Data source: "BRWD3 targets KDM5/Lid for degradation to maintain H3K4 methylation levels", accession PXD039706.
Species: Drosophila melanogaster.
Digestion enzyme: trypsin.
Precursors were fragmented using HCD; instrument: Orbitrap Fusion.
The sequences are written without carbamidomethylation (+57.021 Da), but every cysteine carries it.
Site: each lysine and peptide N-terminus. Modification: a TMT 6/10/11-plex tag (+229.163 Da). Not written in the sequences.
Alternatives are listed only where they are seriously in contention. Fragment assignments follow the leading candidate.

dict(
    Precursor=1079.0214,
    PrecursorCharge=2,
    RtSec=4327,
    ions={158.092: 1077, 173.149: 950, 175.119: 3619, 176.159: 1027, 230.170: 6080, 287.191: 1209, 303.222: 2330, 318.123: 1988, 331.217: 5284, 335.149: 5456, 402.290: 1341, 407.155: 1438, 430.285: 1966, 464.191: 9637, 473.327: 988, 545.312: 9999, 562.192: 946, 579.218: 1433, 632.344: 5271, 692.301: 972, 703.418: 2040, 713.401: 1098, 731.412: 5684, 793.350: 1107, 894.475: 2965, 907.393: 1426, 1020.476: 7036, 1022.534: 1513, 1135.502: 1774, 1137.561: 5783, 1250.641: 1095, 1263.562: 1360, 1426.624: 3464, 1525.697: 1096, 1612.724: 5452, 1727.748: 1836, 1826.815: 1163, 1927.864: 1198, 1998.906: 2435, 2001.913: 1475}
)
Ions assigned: 158.092 -> y1-NH3, 175.119 -> y1, 230.170 -> cleaved tag, 303.222 -> a1, 318.123 -> y2-NH3, 331.217 -> b1, 335.149 -> y2, 402.290 -> a2, 407.155 -> internal YQD, 430.285 -> b2, 464.191 -> y3, 545.312 -> b3, 562.192 -> y4-NH3, 579.218 -> y4, 632.344 -> b4, 692.301 -> y5, 703.418 -> a5, 713.401 -> b5-H2O, 731.412 -> b5, 793.350 -> y6, 894.475 -> b6, 907.393 -> y7, 1020.476 -> y8, 1022.534 -> b7, 1135.502 -> y9, 1137.561 -> b8, 1250.641 -> b9, 1263.562 -> y10, 1426.624 -> y11, 1525.697 -> y12, 1612.724 -> y13, 1727.748 -> y14, 1826.815 -> y15
Proposed peptide: TVDSVYQDINTIDECR, probability 0.99
Modified residues: only the fixed ones; Theoretical neutral mass: 2156.0259 Da; Error: +1.1 ppm; Neutral mass: 2156.028 Da